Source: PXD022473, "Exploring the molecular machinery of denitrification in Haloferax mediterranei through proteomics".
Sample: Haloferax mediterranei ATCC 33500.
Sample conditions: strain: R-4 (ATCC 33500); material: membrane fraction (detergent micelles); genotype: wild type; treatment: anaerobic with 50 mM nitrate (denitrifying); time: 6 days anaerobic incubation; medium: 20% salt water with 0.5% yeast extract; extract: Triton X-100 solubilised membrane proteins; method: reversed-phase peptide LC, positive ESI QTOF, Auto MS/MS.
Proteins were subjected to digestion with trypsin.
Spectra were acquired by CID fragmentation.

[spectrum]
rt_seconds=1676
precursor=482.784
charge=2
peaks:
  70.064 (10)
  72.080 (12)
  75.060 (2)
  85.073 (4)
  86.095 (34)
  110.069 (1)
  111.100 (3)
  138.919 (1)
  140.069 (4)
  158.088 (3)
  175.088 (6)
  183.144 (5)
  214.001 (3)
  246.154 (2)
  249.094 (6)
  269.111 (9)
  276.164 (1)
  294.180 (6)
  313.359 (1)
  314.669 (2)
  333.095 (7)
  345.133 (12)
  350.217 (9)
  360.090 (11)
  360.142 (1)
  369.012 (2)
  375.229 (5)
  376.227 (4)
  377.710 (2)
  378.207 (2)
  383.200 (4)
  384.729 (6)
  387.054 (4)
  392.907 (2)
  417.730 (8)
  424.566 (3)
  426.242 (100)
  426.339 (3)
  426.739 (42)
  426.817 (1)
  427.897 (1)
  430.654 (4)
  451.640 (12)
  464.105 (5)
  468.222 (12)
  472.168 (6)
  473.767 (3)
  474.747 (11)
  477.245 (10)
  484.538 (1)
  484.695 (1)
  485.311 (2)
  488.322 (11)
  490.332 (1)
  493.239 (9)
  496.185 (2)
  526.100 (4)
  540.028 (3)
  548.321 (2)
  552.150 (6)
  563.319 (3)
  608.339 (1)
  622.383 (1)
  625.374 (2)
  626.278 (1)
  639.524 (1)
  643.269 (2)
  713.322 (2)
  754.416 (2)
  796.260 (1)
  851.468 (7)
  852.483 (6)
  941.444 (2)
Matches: {"IPEHLVTR": "high"}
PTMs: none
Molecular formula: C43H73N13O12
Calculated monoisotopic mass: 963.5502 Da
Explained intensity: 46%
Bond coverage: 6 of 7
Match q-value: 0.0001
Protein: Sulfatase (yidJ, I3R1T9)
Species: Haloferax mediterranei
Precursor neutral mass: 963.553 Da
Order not fixed by the main ion series: T7-R8
Matched peaks: imm(P) (70.064) | imm(V) (72.080) | imm(L/I) (86.095) | imm(H) (110.069) | y1-NH3 (158.088) | y2 (276.164) | internal HLV (350.217) | y3 (375.229) | y6(2+) (377.710) | y7-NH3(2+) (417.730) | y7(2+) (426.242) | p-H2O(2+) (473.767) | b4 (477.245) | y4 (488.322) | y5-NH3 (608.339) | y5 (625.374) | y6 (754.416) | y7 (851.468)